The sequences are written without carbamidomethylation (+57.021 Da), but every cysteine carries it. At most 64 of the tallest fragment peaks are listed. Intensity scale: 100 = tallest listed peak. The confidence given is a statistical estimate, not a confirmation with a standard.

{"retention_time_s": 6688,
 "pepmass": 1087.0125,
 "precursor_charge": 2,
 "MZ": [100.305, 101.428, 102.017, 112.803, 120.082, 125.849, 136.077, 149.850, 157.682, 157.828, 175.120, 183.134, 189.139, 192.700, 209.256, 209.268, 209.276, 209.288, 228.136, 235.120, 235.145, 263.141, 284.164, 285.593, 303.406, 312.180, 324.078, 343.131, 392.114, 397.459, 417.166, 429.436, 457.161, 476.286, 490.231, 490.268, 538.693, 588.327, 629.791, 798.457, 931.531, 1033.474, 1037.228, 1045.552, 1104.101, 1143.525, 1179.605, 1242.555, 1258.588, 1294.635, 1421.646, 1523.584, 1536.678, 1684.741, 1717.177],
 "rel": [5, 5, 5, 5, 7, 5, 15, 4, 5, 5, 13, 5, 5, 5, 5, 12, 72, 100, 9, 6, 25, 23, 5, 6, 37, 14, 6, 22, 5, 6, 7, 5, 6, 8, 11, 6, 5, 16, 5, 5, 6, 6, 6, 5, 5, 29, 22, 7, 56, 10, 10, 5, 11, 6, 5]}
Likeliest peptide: YVINFDYPQNSEDYIHR - almost certain, 99%
Modifications: none | Elemental formula: C99H137N25O31 | Error: +8.8 ppm | Cleavages seen: 9 of 16 | Protein match: ATP-dependent RNA helicase p62 (Rm62, P19109) | Protein positions: 601-617 | Organism: Drosophila melanogaster | Measured neutral mass: 2172.010 Da | Residues whose order the peaks leave open: Y1-V2, I3-N4, P8-Q9, N10-D13, Y14-I15
Annotated peaks:
  175.12 y1
  312.18 y2
  588.33 y4
  1033.47 y8
  1258.59 y10
  629.79 y10 2+
  1421.65 y11
  1536.68 y12
  263.14 b2
  490.27 b4
  1143.53 y9-H2O
  235.15 a2
  490.23 int INFD
  120.08 immonium F
  136.08 immonium Y

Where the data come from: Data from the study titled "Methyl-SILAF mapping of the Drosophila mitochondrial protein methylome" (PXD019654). Sample species: Drosophila melanogaster. The protein sample was treated with trypsin for digestion. The data were collected using HCD fragmentation.